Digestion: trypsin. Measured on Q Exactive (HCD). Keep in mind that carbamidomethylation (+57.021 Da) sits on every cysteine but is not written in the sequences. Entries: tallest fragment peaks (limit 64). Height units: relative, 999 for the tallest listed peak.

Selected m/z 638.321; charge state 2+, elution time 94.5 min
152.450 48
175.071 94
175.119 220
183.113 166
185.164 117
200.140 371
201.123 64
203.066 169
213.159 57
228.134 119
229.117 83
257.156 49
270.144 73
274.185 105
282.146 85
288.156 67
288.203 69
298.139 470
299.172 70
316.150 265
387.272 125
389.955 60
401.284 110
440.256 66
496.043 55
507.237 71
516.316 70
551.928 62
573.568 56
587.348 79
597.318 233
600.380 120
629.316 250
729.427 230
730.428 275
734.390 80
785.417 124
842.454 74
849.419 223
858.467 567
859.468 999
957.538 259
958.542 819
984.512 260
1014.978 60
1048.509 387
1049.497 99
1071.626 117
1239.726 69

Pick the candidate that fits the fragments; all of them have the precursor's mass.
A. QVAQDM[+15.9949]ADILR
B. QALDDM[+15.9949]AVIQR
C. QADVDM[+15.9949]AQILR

A, which is QVAQDM[+15.9949]ADILR. Matched b and y ions per candidate: 10 for A, 1 for B and 4 for C.

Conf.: 0.99
Peak identities: 175.119 [y1], 288.203 [y2], 401.284 [y3], 516.316 [y4], 587.348 [y5], 734.390 [y6], 849.419 [y7], 1048.509 [y9], 228.134 [b2], 299.172 [b3], 785.417 [y7-CH4SO], 984.512 [y9-CH4SO], 282.146 [b3-NH3], 200.140 [a2], 629.316 [precursor-H2O 2+]
Likely interfering peptide: DSLVEENVIVR, charge 2, m/z 636.84; its peaks: 203.066 [b2], 274.185 [y2], 316.150 [b3], 387.272 [y3], 600.380 [y5], 729.427 [y6], 858.467 [y7], 957.538 [y8]